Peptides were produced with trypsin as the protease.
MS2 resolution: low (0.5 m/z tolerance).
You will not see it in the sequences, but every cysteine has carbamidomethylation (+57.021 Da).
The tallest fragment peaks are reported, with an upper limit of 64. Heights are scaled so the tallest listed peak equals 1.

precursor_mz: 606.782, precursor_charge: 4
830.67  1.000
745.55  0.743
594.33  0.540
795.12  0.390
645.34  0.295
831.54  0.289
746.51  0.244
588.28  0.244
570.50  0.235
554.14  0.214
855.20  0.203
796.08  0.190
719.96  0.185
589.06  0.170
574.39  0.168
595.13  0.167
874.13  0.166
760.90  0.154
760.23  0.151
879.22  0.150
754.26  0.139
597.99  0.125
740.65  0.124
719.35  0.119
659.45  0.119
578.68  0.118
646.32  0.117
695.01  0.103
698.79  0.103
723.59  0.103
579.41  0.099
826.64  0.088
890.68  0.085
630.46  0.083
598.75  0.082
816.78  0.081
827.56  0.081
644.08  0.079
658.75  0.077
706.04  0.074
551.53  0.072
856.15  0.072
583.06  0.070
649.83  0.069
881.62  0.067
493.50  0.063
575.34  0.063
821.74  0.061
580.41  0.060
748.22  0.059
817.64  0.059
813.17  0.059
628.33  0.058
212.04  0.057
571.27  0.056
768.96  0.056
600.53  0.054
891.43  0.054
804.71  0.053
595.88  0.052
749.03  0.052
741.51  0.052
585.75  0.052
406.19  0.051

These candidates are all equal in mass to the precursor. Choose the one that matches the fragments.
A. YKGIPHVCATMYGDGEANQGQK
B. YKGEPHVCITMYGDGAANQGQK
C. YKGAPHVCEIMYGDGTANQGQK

The answer is YKGEPHVCITMYGDGAANQGQK, option B. b and y ion matches: 10 for A, 17 for B and 10 for C.

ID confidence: 99%
Annotated peaks: 574.39 (y5); 645.34 (y6); 406.19 (b7^2); 658.75 (b11^2); 740.65 (b12^2); 768.96 (b13^2); 826.64 (b14^2); 855.20 (b15^2); 570.50 (b15^3); 890.68 (b16^2); 594.33 (b16^3); 628.33 (y6-NH3); 646.32 (y6 M+1)